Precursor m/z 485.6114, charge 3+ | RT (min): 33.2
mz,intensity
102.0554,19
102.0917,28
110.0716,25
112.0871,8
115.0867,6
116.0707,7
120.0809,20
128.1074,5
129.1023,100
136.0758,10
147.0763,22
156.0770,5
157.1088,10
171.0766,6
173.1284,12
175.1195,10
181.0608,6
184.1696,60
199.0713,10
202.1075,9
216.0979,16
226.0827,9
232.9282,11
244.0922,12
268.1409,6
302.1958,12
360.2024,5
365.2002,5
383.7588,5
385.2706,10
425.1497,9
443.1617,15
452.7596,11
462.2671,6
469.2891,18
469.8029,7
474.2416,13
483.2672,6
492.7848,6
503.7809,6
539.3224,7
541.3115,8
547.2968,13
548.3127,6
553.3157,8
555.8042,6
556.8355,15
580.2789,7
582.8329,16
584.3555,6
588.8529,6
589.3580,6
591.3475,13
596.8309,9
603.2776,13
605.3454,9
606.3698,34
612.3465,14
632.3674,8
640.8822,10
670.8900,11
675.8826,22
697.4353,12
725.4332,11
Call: NEVKRAQRQVVAG, confident, 99%
Modifications: none
Chemical formula: C60H107N23O19
Theoretical neutral mass: 1453.8114 Da
Mass error: +0.7 ppm
Share of listed intensity explained: 25%
Backbone bonds with an ion: 7 of 12
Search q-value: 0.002
From protein: Kininogen-1 (KNG1, P01042)
Residues: 180-192
Protein's organism: Homo sapiens
Measured neutral mass: 1453.812 Da
What each peak is: 102.0554 (immonium E); 112.0871 (immonium R-NH3); 147.0763 (y2); 216.0979 (a2); 226.0827 (b2-H2O); 244.0922 (b2); 483.2672 (b8-NH3²⁺); 492.7848 (y9²⁺); 547.2968 (b9-NH3²⁺); 555.8042 (b9²⁺); 556.8355 (y10²⁺); 596.8309 (b10-NH3²⁺); 605.3454 (b10²⁺); 606.3698 (y11²⁺); 612.3465 (y6-NH3); 670.8900 (y12²⁺)

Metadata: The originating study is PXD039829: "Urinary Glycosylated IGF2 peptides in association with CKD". Sample: Homo sapiens. Experimental condition: material: urine; method: CE-MS/MS, Orbitrap Velos, positive mode, HCD. The peptides under study were measured in the absence of a protease digestion step.